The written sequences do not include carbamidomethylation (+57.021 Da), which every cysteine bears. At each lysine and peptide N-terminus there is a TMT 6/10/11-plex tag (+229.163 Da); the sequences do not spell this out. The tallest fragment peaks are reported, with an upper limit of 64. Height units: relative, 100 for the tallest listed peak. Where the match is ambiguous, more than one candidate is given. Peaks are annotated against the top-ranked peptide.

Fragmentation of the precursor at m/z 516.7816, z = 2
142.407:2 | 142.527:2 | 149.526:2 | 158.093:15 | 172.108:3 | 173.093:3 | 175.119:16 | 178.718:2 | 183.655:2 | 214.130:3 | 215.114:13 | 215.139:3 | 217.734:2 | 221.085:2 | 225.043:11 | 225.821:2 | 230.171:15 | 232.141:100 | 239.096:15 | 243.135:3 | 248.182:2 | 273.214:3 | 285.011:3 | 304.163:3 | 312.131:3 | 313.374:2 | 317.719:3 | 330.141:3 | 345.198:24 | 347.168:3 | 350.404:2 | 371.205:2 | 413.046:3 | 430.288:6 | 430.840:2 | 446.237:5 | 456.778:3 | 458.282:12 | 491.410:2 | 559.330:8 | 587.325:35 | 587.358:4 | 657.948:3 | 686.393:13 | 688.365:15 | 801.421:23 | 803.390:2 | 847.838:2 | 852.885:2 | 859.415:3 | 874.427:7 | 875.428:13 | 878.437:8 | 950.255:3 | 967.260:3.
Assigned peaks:
- 175.12: y1
- 232.14: y2
- 347.17: y3
- 446.24: y4
- 688.37: y6
- 345.20: b1
- 458.28: b2
- 587.33: b3
- 686.39: b4
- 801.42: b5
- 158.09: y1-NH3
- 214.13: y2-H2O
- 215.11: y2-NH3
- 330.14: y3-NH3
- 430.29: a2
- 559.33: a3
- 215.14: int. LE-CO
- 243.14: int. LE
- 230.17: cleaved tag
Rank 1: DLEVDGR
Match probability: 99%
Modifications: only the fixed ones; Molecular formula: C40[13C]4H74N11[15N]O16; Precursor error: +3.5 ppm; Intensity explained: 70%; Bonds covered: 6 of 6; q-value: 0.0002; Protein's organism: Mus musculus; Measured neutral mass: 1031.549 Da; Order not shown by the fragments: none

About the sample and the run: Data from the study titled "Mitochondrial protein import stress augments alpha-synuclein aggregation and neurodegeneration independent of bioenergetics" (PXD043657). Origin (species): Mus musculus. Experimental condition: material: spinal cord, Triton X-100 insoluble fraction; extract: 0.5% Triton X-100 insoluble fraction. The proteins were cleaved with trypsin. Recorded on Orbitrap Fusion Lumos.